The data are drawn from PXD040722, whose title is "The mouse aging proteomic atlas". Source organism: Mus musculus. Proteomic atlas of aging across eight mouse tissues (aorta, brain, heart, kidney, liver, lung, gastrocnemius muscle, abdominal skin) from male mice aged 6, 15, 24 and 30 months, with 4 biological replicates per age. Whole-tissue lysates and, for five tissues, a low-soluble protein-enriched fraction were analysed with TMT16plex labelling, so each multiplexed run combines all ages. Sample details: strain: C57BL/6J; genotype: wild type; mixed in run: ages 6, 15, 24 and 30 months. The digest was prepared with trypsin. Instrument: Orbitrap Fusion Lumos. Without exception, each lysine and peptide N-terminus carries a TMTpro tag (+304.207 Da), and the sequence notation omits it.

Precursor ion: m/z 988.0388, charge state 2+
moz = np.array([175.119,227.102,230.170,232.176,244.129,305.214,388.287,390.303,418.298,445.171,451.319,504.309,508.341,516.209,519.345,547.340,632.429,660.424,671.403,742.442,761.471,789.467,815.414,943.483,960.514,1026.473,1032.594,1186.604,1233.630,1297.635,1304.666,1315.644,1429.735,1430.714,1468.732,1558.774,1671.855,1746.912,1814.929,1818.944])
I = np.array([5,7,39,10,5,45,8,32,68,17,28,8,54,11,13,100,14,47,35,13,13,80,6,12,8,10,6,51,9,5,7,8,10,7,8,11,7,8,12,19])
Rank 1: LEIEPEW[Dioxidation]AYGK
Est. probability: 90%
Modifications: dioxidation on W7
Calculated monoisotopic mass: 1974.0595 Da
Intensity explained: 79%
Cleavages seen: 9 of 10
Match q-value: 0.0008
Source protein: Peptidyl-prolyl cis-trans isomerase FKBP3 (Fkbp3, Q62446)
Protein positions: 190-200
Taxon: Mus musculus
Residues the ladder does not order: P5-E6
Peak labels:
227.102,internal-EP
305.214,whole tag
390.303,a1
418.298,b1
445.171,internal-PEW[Dioxidation]
451.319,y1
508.341,y2
516.209,internal-PEW[Dioxidation]A
519.345,a2
547.340,b2
632.429,a3
660.424,b3
671.403,y3
742.442,y4
761.471,a4
789.467,b4
943.483,y5-17
960.514,y5
1186.604,y7
1233.630,b7
1297.635,y8-18
1304.666,b8
1315.644,y8